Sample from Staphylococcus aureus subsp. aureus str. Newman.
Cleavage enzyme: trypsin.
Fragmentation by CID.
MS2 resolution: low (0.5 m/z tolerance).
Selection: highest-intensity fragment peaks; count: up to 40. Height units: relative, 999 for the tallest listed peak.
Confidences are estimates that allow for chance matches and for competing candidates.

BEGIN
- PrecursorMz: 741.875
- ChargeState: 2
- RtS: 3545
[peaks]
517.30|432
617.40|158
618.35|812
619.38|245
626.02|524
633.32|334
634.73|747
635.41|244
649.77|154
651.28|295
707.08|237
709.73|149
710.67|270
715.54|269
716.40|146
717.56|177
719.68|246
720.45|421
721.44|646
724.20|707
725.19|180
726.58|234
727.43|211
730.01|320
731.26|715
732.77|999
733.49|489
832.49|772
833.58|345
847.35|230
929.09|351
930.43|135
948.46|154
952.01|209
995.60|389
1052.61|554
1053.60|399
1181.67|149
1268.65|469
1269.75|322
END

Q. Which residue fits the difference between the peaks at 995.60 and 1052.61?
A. Subtraction gives 57.01, which matches the residue mass of glycine (G) (57.02).

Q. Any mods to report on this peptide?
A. None.

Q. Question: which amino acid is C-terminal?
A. Arginine, symbol R.

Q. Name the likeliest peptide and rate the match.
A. TLSEGYTITNVER
Estimated confidence: near certain

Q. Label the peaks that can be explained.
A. [(517.30, "y4"), (618.35, "y5"), (619.38, "y5 13C"), (633.32, "b6-H2O"), (651.28, "b6"), (731.26, "y6"), (732.77, "parent-H2O(2+)"), (832.49, "y7"), (833.58, "y7 13C"), (847.35, "b8-H2O"), (948.46, "b9-H2O"), (995.60, "y8"), (1052.61, "y9"), (1053.60, "y9 13C"), (1181.67, "y10"), (1268.65, "y11"), (1269.75, "y11 13C")]

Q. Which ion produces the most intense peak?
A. At m/z 732.77 the ion is parent-H2O(2+), which denotes the whole peptide after loss of water.

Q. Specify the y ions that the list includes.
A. y4, y5, y6, y7, y8, y9, y10 and y11.

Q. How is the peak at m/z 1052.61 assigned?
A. m/z 1052.61 corresponds to y9, i.e. the last 9 residues (GYTITNVER), charge 1+.

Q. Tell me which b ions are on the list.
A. b6.